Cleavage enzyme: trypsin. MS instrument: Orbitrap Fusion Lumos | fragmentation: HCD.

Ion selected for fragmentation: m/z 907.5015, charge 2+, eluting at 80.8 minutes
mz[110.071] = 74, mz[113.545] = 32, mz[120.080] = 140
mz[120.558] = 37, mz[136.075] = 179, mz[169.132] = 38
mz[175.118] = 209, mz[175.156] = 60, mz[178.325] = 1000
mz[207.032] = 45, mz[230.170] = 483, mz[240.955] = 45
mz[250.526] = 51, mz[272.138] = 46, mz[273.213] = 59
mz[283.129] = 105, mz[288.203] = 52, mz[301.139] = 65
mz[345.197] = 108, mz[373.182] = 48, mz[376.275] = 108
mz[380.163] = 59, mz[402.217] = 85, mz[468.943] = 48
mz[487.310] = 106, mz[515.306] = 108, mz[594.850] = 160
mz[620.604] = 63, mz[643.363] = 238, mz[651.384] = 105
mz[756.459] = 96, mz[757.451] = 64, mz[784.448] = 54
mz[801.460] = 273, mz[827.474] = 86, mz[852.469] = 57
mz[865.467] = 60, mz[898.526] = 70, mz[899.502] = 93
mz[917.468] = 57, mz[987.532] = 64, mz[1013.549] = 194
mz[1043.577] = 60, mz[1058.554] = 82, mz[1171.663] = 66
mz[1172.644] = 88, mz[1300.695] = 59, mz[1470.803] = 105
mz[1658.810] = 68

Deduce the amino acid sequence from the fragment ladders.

Converting the precursor at m/z 907.5015 (2+) to neutral mass gives 1812.988 Da.

Starting from water plus a proton (19.018), the y series reads from the C-terminus:
y1 175.118: +156.100 = R
y 801.460: +626.342 = residues left unassigned
y 987.532: +186.072 = a gap that may be W, or A + D, or E + G (this step gives no order)
y 1058.554: +71.022 = A
Final y -> MH+: 755.44 = residues left unassigned

From the N-terminus, the b series, with one proton (1.007) as its origin:
b1 345.197: +344.190 = D with the terminal +229.16
b2 402.217: +57.020 = G
b3 515.306: +113.089 = L/I
b4 643.363: +128.057 = Q
b5 756.459: +113.096 = L/I
b7 898.526: +142.067 = possibly A + A
b8 1013.549: +115.023 = D

Across the two ladders, b 898.526 to the complement of y 987.532: 71.06 = A

These singly charged ions give only part of the sequence: (+229.16)-DGLQLAAD[626.342 Da]R. Read L as L or I.

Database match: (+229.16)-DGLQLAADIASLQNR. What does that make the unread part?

The gap of 626.342 is IASLQN, calculated 626.339.
Peptide mass: 1812.990 Da (calculated).

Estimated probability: 99%
Peak identities: 175.118 -> y1+, 801.460 -> y7+, 987.532 -> y9+, 1058.554 -> y10+, 1171.663 -> y11+, 345.197 -> b1+, 402.217 -> b2+, 515.306 -> b3+, 643.363 -> b4+, 756.459 -> b5+, 827.474 -> b6+, 898.526 -> b7+, 1013.549 -> b8+, 272.138 -> y2-NH3+, 487.310 -> a3+, 230.170 -> tag ion